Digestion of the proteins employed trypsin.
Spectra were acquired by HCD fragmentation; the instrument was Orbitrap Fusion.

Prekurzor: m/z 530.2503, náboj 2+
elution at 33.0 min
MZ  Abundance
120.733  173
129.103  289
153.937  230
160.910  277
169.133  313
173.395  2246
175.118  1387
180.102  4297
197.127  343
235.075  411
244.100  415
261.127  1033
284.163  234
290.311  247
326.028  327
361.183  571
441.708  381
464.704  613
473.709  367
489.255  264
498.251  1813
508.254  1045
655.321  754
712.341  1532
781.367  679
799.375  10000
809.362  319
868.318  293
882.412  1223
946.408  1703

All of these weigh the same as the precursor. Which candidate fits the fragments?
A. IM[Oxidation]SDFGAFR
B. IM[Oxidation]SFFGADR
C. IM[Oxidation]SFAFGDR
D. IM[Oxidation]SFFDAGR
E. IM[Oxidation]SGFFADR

Candidate E, IM[Oxidation]SGFFADR.

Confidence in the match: secure
Peaks accounted for: y7 = 799.375 | parent-64^2+ = 498.251 | y8 = 946.408 | y6 = 712.341 | y1 = 175.118 | y8-64 = 882.412 | y4 = 508.254 | b2 = 261.127 | y5 = 655.321 | y7-18 = 781.367 | y8-18^2+ = 464.704 | y3 = 361.183 | M[Oxidation]S internal = 235.075 | y8-64^2+ = 441.708 | y8^2+ = 473.709 | b2-64 = 197.127 | b3-64 = 284.163